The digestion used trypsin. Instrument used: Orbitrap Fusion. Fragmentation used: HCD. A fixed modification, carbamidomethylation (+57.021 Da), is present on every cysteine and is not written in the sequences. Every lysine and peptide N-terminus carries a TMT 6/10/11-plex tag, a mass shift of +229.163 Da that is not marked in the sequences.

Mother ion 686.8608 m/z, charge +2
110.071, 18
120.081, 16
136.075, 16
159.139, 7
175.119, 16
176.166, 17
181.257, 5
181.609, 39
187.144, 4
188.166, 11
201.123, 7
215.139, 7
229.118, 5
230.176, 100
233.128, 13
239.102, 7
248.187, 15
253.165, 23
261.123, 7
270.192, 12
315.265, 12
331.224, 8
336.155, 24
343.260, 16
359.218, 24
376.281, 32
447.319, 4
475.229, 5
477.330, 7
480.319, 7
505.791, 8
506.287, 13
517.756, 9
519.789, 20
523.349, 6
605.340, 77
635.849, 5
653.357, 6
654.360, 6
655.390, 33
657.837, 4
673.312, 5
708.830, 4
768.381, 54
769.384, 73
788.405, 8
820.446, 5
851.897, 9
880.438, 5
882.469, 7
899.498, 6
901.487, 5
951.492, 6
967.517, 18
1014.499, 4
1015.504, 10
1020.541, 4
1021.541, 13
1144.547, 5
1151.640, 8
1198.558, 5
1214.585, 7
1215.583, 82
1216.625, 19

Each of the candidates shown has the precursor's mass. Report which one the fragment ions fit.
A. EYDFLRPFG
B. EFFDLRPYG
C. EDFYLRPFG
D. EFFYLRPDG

Answer: B
b and y ions matched in the spectrum: 2 for A, 8 for B, 2 for C and 4 for D.

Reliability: high, 98%
Assignments:
  605.34 y5
  768.38 b4
  336.16 y3
  359.22 b1
  120.08 Imm-F
  136.08 Imm-Y
  506.29 b2
  331.22 a1
  239.10 y2
  653.36 b3
  475.23 y4-NH3
  1014.50 y8
  1020.54 b6-NH3